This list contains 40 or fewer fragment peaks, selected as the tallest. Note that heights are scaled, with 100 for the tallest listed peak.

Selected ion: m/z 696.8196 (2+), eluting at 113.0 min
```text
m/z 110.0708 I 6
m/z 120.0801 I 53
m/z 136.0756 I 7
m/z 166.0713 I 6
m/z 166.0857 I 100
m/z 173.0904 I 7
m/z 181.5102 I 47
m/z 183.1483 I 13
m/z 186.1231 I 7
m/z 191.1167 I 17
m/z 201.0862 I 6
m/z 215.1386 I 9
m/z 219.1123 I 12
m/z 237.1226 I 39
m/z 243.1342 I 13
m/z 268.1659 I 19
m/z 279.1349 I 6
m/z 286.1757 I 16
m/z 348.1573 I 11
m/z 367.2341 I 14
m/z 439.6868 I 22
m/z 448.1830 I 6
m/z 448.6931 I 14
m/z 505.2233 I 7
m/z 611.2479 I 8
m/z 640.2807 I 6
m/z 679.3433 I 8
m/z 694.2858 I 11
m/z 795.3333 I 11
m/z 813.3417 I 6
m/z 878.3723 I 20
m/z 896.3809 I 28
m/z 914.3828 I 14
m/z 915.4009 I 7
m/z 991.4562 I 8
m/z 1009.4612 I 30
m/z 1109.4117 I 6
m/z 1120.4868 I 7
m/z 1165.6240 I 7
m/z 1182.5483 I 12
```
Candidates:
1. FAGGDYTTTIEAF	99%
Modified residues: none; Monoisotopic mass: 1391.6245 Da; Matched intensity: 60%; Organism: Homo sapiens; Observed mass: 1391.625 Da; Specificity: one end was not made by the enzyme; Residues the ladder does not order: F1-A2, G3-D5, I10-E11
Ions assigned:
m/z 120.0801: Imm-F
m/z 136.0756: Imm-Y
m/z 166.0857: y1
m/z 173.0904: internal-EA-CO
m/z 191.1167: a2
m/z 201.0862: internal-EA
m/z 215.1386: internal-TI
m/z 219.1123: b2
m/z 237.1226: y2
m/z 243.1342: internal-IE
m/z 348.1573: y3-H2O
m/z 448.1830: b5
m/z 611.2479: b6
m/z 694.2858: b7-H2O
m/z 795.3333: b8-H2O
m/z 813.3417: b8
m/z 896.3809: b9-H2O
m/z 914.3828: b9
m/z 1009.4612: b10-H2O

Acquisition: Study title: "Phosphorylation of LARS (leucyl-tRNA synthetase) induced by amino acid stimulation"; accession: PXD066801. Species sampled: Homo sapiens. Sample conditions: strain: HEK293T; material: cells; genotype: overexpression of FLAG-tagged LARS; extract: anti-FLAG affinity purification, in-gel digest of LARS band. Enzymatic digestion was performed using trypsin. MS/MS acquired on Orbitrap Eclipse.